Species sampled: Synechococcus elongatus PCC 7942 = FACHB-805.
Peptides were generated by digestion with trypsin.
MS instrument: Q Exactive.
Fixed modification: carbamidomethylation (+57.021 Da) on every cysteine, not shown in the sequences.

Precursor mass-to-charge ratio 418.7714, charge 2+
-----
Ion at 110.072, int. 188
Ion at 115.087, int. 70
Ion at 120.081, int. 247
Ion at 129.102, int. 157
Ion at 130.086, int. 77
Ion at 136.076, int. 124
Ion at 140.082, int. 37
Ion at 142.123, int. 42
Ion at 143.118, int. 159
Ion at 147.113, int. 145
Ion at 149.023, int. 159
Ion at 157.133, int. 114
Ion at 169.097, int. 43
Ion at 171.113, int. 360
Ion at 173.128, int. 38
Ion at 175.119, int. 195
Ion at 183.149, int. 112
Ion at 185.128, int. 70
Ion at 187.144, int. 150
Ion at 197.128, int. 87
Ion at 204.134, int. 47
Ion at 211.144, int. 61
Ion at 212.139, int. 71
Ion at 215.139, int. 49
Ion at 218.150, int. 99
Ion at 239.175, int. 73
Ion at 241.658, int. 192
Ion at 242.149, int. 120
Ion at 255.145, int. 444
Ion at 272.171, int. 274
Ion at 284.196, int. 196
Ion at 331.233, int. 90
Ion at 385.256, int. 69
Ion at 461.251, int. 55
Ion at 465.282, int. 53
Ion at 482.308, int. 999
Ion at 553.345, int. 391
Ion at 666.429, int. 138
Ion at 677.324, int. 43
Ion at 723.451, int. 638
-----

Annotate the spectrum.
y1 at 175.12; y2 at 272.17; y3 at 385.26; y4 at 482.31; y4^2 at 241.66; y5 at 553.35; y6 at 666.43; y7 at 723.45; b2 at 171.11; b3 at 284.20; y2-NH3 at 255.15; y4-NH3 at 465.28; a2 at 143.12; internal LA-CO at 157.13; internal AP at 169.10; internal PL-CO at 183.15; internal LA at 185.13; internal PL at 211.14; internal GLA at 242.15

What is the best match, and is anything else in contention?
IGLAPLPR (0.90); else LGIAPLPR (0.10)
The sequence fits with Ile and with Leu.

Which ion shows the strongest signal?
At m/z 482.308 the ion is y4, which denotes the last 4 residues (PLPR), charge 1+.

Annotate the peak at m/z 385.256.
At m/z 385.256: y3, corresponding to the last 3 residues (LPR), charge 1+.

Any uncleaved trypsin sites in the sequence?
Missed sites: 0.

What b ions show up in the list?
b2 and b3.